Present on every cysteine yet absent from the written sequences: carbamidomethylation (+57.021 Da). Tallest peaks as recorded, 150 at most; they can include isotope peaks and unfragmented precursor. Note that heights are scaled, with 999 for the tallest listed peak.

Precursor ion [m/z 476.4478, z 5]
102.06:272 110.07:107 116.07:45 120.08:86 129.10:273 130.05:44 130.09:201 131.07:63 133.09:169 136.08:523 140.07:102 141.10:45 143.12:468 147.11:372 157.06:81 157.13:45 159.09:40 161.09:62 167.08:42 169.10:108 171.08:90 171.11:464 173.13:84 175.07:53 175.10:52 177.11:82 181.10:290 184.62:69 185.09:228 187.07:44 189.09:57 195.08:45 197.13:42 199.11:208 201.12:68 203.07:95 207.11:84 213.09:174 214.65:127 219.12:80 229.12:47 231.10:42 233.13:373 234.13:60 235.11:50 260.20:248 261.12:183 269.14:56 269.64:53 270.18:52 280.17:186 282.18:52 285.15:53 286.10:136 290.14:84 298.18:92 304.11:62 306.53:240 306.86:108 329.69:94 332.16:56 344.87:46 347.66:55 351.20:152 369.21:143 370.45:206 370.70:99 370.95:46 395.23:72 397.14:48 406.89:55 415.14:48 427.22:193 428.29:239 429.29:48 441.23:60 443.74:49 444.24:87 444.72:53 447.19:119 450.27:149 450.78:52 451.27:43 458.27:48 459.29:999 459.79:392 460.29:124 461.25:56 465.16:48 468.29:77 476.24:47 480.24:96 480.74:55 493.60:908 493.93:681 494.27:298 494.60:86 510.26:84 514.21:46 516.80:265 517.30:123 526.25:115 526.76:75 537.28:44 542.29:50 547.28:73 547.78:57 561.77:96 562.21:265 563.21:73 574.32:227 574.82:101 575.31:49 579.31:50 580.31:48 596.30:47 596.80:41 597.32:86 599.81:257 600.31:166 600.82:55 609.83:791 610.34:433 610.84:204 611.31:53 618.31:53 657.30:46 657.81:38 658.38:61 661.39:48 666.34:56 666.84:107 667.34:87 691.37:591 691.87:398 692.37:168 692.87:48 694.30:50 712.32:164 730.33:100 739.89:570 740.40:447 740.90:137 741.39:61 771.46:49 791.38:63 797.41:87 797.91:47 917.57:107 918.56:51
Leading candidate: VAPTVETSDPYADDPVRHPALK
Chance of being right: 0.99
Runners-up: none found
Modified residues: none
Error: +4.7 ppm
Cleavages seen: 13 of 21
Taxon: Homo sapiens
Neutral mass: 2377.203 Da
Interpreted peaks: 102.06: imm. E | 110.07: imm. H | 129.10: y1-H2O+ | 130.09: y1-NH3+ | 136.08: imm. Y | 141.10: internal AP-CO | 143.12: a2+ | 147.11: y1+ | 161.09: internal TS-CO | 169.10: internal AP | 171.08: internal TS-H2O | 171.11: b2+ | 173.13: internal TV-CO | 175.07: internal SD-CO | 181.10: internal PT-H2O | 185.09: internal DP-CO | 187.07: internal AD | 189.09: internal TS | 197.13: internal PV | 199.11: internal PT | 201.12: internal TV | 203.07: internal SD | 207.11: internal YA-CO | 213.09: internal DP | 214.65: y4++ | 229.12: internal VE | 231.10: internal ET | 233.13: internal PY-CO | 234.13: internal PY-CO M+1 | 235.11: internal YA | 260.20: y2+ | 261.12: internal PY | 280.17: internal PTV-H2O | 282.18: internal PAL | 286.10: internal TSD-H2O | 298.18: internal PTV | 304.11: internal TSD | 306.53: y8+++ | 306.86: y8+++ M+1 | 332.16: internal PYA | 344.87: y9+++ | 351.20: b4-H2O+ | 369.21: b4+ | 406.89: y11+++ | 427.22: internal PTVE | 428.29: y4+ | 429.29: y4+ M+1 | 447.19: internal DPYA | 450.27: b5-H2O+ | 451.27: b5-H2O+ M+1 | 459.29: y8++ | 459.79: y8++ M+1 | 460.29: y8++ M+2 | 461.25: y12+++ | 465.16: internal YADD | 493.60: y13+++ | 493.93: y13+++ M+1 | 494.27: y13+++ M+2 | 494.60: y13+++ M+3 | 516.80: y9++ | 517.30: y9++ M+1 | 562.21: internal PYADD | 563.21: internal PYADD M+1 | 574.32: y10++ | 574.82: y10++ M+1 | 597.32: b6+ | 609.83: y11++ | 610.34: y11++ M+1 | 610.84: y11++ M+2 | 691.37: y12++ | 691.87: y12++ M+1 | 692.37: y12++ M+2 | 692.87: y12++ M+3 | 739.89: y13++ | 740.40: y13++ M+1 | 740.90: y13++ M+2 | 797.41: y14++ | 797.91: y14++ M+1 | 917.57: y8+

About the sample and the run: The sample under study is from Homo sapiens. The peptides result from digestion with trypsin. Peptides were fragmented with HCD.